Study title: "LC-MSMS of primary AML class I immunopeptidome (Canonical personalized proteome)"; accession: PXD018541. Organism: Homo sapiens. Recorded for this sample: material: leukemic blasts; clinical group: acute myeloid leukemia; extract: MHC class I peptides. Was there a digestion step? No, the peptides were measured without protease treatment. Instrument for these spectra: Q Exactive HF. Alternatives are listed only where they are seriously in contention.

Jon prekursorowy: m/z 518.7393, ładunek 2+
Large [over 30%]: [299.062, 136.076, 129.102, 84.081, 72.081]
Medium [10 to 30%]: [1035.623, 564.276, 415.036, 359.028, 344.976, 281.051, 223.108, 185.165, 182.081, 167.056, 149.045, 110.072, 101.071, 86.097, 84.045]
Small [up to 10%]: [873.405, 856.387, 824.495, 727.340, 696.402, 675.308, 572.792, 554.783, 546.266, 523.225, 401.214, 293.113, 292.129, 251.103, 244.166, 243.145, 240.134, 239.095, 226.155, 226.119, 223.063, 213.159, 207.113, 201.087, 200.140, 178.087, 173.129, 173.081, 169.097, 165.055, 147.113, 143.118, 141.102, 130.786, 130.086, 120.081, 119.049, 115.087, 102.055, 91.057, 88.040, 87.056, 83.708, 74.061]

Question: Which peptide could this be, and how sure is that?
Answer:
  YSNKAYQY (very high, 99%)

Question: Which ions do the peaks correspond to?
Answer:
84.045 → Q-NH3 immonium
84.081 → K-NH3 immonium
87.056 → N immonium
101.071 → Q immonium
136.076 → Y immonium
182.081 → y1
223.108 → a2
251.103 → b2
292.129 → y2-H2O
293.113 → y2-NH3
401.214 → internal-SNKA
546.266 → b5-H2O
564.276 → b5
727.340 → b6
856.387 → y7-NH3
873.405 → y7

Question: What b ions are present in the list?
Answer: b2, b5 and b6.